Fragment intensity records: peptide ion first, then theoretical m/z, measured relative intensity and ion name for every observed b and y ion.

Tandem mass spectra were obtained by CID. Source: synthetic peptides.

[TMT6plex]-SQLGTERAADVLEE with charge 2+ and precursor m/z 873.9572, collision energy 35
317.202 2 b(1)
445.261 5 b(2)
501.283 4 b(7)(2+)
536.801 1 b(8)(2+)
558.345 7 b(3)
572.320 5 b(9)(2+)
615.366 3 b(4)
629.833 100 b(10)(2+)
679.367 14 b(11)(2+)
716.414 4 b(5)
735.909 28 b(12)(2+)
800.431 60 b(13)(2+)
845.457 8 b(6)
902.458 6 y(8)
1001.558 1 b(7)
1031.500 1 y(9)
1132.548 1 y(10)
1143.632 1 b(9)
1189.570 7 y(11)
1258.659 3 b(10)
1302.654 4 y(12)
1357.727 2 b(11)
1430.712 1 y(13)
1470.811 2 b(12)

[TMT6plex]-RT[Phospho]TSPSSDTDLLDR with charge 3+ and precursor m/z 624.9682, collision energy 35
175.119 1 y(1)
193.639 5 b(1)(2+)
258.661 1 y(4)(2+)
284.146 27 b(2)(2+)
290.146 3 y(2)
316.174 4 y(5)(2+)
334.670 4 b(3)(2+)
378.186 30 b(4)(2+)
386.271 3 b(1)
403.230 5 y(3)
424.211 1 y(7)(2+)
426.713 7 b(5)(2+)
470.229 10 b(6)(2+)
511.243 3 y(9)(2+)
513.745 7 b(7)(2+)
516.314 41 y(4)
559.770 45 y(10)(2+)
567.285 5 b(2)
571.258 24 b(8)(2+)
603.286 17 y(11)(2+)
631.341 7 y(5)
653.810 1 y(12)(2+)
668.333 1 b(3)
679.295 35 b(10)(2+)
732.389 28 y(6)
735.837 8 b(11)(2+)
744.317 2 y(13)(2+)
755.365 13 b(4)
792.379 9 b(12)(2+)
847.416 7 y(7)
849.893 29 b(13)(2+)
934.448 11 y(8)
1021.480 8 y(9)
1118.532 100 y(10)
1205.564 4 y(11)
1306.612 8 y(12)

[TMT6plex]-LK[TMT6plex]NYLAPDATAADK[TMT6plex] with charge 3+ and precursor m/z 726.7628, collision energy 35
343.254 1 b(1)
350.760 1 b(2)(2+)
376.276 23 y(1)
407.781 5 b(3)(2+)
489.313 21 b(4)(2+)
491.303 11 y(2)
509.274 7 y(8)(2+)
544.793 2 y(9)(2+)
545.855 40 b(5)(2+)
562.340 19 y(3)
581.373 100 b(6)(2+)
629.900 1 b(7)(2+)
633.377 17 y(4)
687.413 64 b(8)(2+)
700.512 1 b(2)
734.425 9 y(5)
773.456 18 b(10)(2+)
805.462 20 y(6)
808.974 14 b(11)(2+)
814.555 1 b(3)
844.493 11 b(12)(2+)
902.006 23 b(13)(2+)
918.517 3 y(13)(2+)
920.489 4 y(7)
977.618 2 b(4)
1017.541 36 y(8)
1088.578 9 y(9)
1090.703 8 b(5)
1161.740 18 b(6)
1201.663 2 y(10)

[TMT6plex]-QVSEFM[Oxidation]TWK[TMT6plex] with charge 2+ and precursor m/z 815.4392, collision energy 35
358.229 90 b(1)
376.276 69 y(1)
457.297 80 b(2)
543.778 3 y(6)(2+)
544.329 32 b(3)
562.355 74 y(2)
587.294 4 y(7)(2+)
663.403 49 y(3)
673.372 100 b(4)
820.440 38 b(5)
957.507 48 y(5)
967.476 24 b(6)
1068.523 33 b(7)
1086.549 17 y(6)
1173.581 80 y(7)
1254.603 26 b(8)
1272.650 55 y(8)

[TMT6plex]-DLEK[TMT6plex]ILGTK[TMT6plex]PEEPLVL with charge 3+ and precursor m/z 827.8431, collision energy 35
345.197 11 b(1)
441.307 11 y(4)
458.281 5 b(2)
472.794 11 b(4)(2+)
529.337 32 b(5)(2+)
585.879 37 b(6)(2+)
587.324 11 b(3)
614.389 11 b(7)(2+)
664.913 21 b(8)(2+)
769.474 11 y(12)(2+)
796.445 32 y(7)
843.542 100 b(9)(2+)
948.103 11 y(13)(2+)
956.590 32 b(11)(2+)
1012.624 5 y(14)(2+)
1021.111 95 b(12)(2+)
1069.637 16 b(13)(2+)
1126.179 42 b(14)(2+)
1153.703 11 y(8)
1311.772 11 y(10)
1424.856 5 y(11)

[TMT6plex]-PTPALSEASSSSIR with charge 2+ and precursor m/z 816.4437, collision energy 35
288.203 1 y(2)
375.235 2 y(3)
428.271 44 b(2)
462.267 5 y(4)
525.323 2 b(3)
549.299 6 y(5)
596.361 19 b(4)
602.812 3 y(12)(2+)
636.331 7 y(6)
707.368 40 y(7)
709.445 33 b(5)
796.477 19 b(6)
836.411 8 y(8)
923.443 28 y(9)
925.519 34 b(7)
996.556 15 b(8)
1036.527 17 y(10)
1083.588 8 b(9)
1107.564 6 y(11)
1170.620 5 b(10)
1204.617 100 y(12)
1257.652 6 b(11)
1305.664 10 y(13)
1344.684 6 b(12)
1457.769 15 b(13)

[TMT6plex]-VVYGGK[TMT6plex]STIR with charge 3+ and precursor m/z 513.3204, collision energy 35
175.119 18 y(1)
288.203 3 y(2)
329.239 22 b(1)
389.251 2 y(3)
417.274 2 y(5)(2+)
428.307 21 b(2)
445.785 5 y(6)(2+)
474.295 9 y(7)(2+)
476.283 3 y(4)
531.839 36 b(6)(2+)
555.827 22 y(8)(2+)
575.355 26 b(7)(2+)
591.370 10 b(3)
605.361 55 y(9)(2+)
625.879 100 b(8)(2+)
648.392 5 b(4)
682.421 77 b(9)(2+)
705.413 6 b(5)
947.584 2 y(7)
1110.647 2 y(8)
1209.715 2 y(9)

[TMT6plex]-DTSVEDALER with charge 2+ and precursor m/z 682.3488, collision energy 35
304.162 1 y(2)
345.197 11 b(1)
417.246 2 y(3)
446.245 4 b(2)
488.283 91 y(4)
533.277 6 b(3)
603.310 15 y(5)
632.345 11 b(4)
732.352 4 y(6)
761.388 15 b(5)
831.421 4 y(7)
876.415 100 b(6)
918.453 7 y(8)
947.452 18 b(7)
1019.500 18 y(9)
1060.536 12 b(8)
1189.579 20 b(9)

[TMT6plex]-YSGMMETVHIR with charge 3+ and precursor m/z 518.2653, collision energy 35
175.119 8 y(1)
213.135 11 y(3)(2+)
262.669 5 y(4)(2+)
288.203 15 y(2)
313.193 11 y(5)(2+)
377.714 6 y(6)(2+)
393.234 1 b(1)
425.262 66 y(3)
443.234 22 y(7)(2+)
480.266 3 b(2)
508.754 17 y(8)(2+)
524.330 24 y(4)
537.287 35 b(3)
580.781 23 y(10)(2+)
625.378 56 y(5)
633.296 14 b(9)(2+)
668.328 100 b(4)
689.838 14 b(10)(2+)
754.421 33 y(6)
799.368 31 b(5)
885.461 7 y(7)
928.411 13 b(6)
1029.458 4 b(7)
1128.527 5 b(8)

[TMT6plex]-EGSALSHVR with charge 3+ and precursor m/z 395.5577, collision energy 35
175.119 21 y(1)
206.127 18 y(3)(2+)
249.643 32 y(4)(2+)
274.187 21 y(2)
306.185 19 y(5)(2+)
341.703 8 y(6)(2+)
359.213 8 b(1)
385.219 23 y(7)(2+)
411.246 40 y(3)
413.730 4 y(8)(2+)
416.234 5 b(2)
456.243 11 b(7)(2+)
498.278 100 y(4)
503.266 21 b(3)
505.777 18 b(8)(2+)
574.303 92 b(4)
611.362 12 y(5)
682.399 1 y(6)
687.387 19 b(5)
774.419 7 b(6)

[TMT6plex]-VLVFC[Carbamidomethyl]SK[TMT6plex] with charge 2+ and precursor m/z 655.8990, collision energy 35
329.239 46 b(1)
376.276 12 y(1)
442.323 59 b(2)
463.308 20 y(2)
541.391 65 b(3)
623.338 100 y(3)
688.460 18 b(4)
770.407 96 y(4)
848.490 9 b(5)
869.475 56 y(5)
935.522 6 b(6)
982.559 71 y(6)

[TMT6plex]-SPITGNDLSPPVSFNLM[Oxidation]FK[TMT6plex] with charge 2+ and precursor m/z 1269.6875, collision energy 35
523.344 7 y(2)
527.339 7 b(3)
628.387 7 b(4)
799.451 7 b(6)
897.507 7 y(5)
914.478 56 b(7)
1027.562 26 b(8)
1044.575 7 y(6)
1114.594 100 b(9)
1131.607 19 y(7)
1327.728 7 y(9)
1407.768 19 b(12)
1424.781 89 y(10)
1494.800 7 b(13)
1511.813 22 y(11)
1624.897 33 y(12)
1641.869 4 b(14)
1739.924 4 y(13)
1868.996 4 b(16)
1910.988 4 y(15)

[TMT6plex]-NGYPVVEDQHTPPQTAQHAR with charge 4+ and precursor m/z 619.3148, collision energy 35
175.119 1 y(1)
246.156 5 y(2)
291.659 4 y(5)(2+)
342.183 7 y(6)(2+)
344.213 5 b(1)
369.528 1 y(10)(3+)
383.215 17 y(3)
401.235 14 b(2)
406.212 2 y(7)(2+)
415.215 3 y(11)(3+)
454.738 10 y(8)(2+)
457.901 4 y(12)(3+)
496.243 5 y(13)(3+)
503.265 44 y(9)(2+)
511.274 39 y(4)
539.257 11 y(14)(3+)
553.789 29 y(10)(2+)
564.298 100 b(3)
572.280 25 y(15)(3+)
582.311 31 y(5)
605.303 8 y(16)(3+)
637.654 11 y(17)(3+)
661.351 4 b(4)
683.358 36 y(6)
684.841 25 b(10)(2+)
686.347 9 y(12)(2+)
692.008 5 y(18)(3+)
711.015 6 y(19)(3+)
735.365 61 b(11)(2+)
743.861 24 y(13)(2+)
760.419 56 b(5)
767.380 12 b(19)(3+)
783.891 8 b(12)(2+)
808.382 38 y(14)(2+)
811.417 7 y(7)
832.418 5 b(13)(2+)
857.916 66 y(15)(2+)
859.488 33 b(6)
896.447 23 b(14)(2+)
907.451 10 y(16)(2+)
908.470 10 y(8)
946.971 8 b(15)(2+)
955.977 10 y(17)(2+)
982.489 4 b(16)(2+)
988.530 9 b(7)
1005.522 19 y(9)
1046.518 4 b(17)(2+)
1103.557 10 b(8)
1106.570 3 y(10)
1231.616 4 b(9)